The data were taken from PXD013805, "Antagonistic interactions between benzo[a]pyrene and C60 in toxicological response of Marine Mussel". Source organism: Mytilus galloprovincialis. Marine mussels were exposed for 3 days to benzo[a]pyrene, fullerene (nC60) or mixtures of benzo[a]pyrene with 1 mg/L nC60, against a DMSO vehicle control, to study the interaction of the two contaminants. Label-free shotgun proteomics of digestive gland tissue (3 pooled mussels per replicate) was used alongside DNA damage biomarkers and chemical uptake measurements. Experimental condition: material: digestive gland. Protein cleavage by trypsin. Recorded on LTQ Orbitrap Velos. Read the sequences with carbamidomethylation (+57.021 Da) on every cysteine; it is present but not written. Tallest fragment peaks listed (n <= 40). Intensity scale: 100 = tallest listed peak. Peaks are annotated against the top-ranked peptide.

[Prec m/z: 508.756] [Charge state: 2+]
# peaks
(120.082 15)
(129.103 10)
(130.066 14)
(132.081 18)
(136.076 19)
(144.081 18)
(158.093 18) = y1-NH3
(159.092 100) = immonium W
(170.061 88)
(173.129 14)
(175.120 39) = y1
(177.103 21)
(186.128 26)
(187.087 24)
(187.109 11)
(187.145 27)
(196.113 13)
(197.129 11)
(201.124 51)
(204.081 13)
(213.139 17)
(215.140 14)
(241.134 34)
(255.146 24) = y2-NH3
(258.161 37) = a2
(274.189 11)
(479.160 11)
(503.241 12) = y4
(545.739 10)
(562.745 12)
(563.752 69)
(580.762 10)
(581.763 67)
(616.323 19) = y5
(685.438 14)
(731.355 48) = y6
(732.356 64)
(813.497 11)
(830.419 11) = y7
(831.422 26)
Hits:
1. WVDICAPR 0.99
Modified residues: only the fixed ones
Molecular formula: C45H69N13O12S
Calculated mass: 1015.4909 Da
Backbone bonds with an ion: 5 of 7
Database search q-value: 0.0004
Protein match: phosphoenolpyruvate carboxykinase (GTP) (MGAL_10B018446, A0A8B6CG53)
Location: 55-62
Protein's organism: Mytilus galloprovincialis
Neutral mass: 1015.497 Da
Order taken from the database: C5-P7